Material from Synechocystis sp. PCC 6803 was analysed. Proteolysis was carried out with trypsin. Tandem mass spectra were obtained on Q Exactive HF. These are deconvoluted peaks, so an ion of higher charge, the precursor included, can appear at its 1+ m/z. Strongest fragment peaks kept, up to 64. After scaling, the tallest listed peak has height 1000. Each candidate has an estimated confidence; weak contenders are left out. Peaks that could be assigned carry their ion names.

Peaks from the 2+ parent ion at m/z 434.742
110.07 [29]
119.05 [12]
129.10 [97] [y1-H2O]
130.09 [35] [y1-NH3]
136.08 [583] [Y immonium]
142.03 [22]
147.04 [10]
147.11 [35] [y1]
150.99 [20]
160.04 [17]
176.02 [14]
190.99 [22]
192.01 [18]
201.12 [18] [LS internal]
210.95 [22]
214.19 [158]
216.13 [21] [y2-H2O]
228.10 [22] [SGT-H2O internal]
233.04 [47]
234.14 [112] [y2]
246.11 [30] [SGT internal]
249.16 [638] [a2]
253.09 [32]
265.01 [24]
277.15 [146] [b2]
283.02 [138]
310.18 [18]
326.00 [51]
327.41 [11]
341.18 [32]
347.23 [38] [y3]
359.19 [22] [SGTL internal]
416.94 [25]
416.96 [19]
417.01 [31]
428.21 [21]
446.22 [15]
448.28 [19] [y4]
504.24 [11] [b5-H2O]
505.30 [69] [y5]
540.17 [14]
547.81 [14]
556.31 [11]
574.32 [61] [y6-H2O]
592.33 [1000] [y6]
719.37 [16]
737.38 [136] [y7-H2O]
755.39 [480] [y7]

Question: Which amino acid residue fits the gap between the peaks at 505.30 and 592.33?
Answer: With a residue mass of 87.03, serine (S) matches the gap of 87.03.

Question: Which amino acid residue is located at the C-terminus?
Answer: K (lysine).

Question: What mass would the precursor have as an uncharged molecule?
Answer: That works out to 867.469 Da: (m/z − 1.00728) × 2.

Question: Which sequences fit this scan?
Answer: IYSGTLSK
P(correct): 99%